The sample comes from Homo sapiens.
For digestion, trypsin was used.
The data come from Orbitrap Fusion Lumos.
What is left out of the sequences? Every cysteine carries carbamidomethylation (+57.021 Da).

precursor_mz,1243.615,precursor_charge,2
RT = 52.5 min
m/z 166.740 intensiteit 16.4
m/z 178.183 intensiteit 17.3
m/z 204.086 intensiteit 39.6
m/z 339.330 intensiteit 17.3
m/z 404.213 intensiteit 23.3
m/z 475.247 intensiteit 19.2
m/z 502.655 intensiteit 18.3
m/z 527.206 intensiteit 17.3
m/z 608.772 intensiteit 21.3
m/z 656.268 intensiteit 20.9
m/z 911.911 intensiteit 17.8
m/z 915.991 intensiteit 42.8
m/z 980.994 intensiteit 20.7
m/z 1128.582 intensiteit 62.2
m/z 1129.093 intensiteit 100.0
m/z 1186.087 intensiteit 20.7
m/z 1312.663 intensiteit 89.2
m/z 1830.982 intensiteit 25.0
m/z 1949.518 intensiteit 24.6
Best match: DDPQAEPQAPGRPTAPGLAAAAAADK [about even]
Observed mass: 2485.215 Da
What each peak is:
m/z 166.740 intensiteit 16.4 = n/a
m/z 178.183 intensiteit 17.3 = n/a
m/z 204.086 intensiteit 39.6 = n/a
m/z 339.330 intensiteit 17.3 = n/a
m/z 404.213 intensiteit 23.3 = y4
m/z 475.247 intensiteit 19.2 = y5
m/z 502.655 intensiteit 18.3 = n/a
m/z 527.206 intensiteit 17.3 = b5
m/z 608.772 intensiteit 21.3 = n/a
m/z 656.268 intensiteit 20.9 = n/a
m/z 911.911 intensiteit 17.8 = n/a
m/z 915.991 intensiteit 42.8 = y20++
m/z 980.994 intensiteit 20.7 = n/a
m/z 1128.582 intensiteit 62.2 = y24++
m/z 1129.093 intensiteit 100.0 = y24++ isotope
m/z 1186.087 intensiteit 20.7 = y25++
m/z 1312.663 intensiteit 89.2 = n/a
m/z 1830.982 intensiteit 25.0 = y20
m/z 1949.518 intensiteit 24.6 = n/a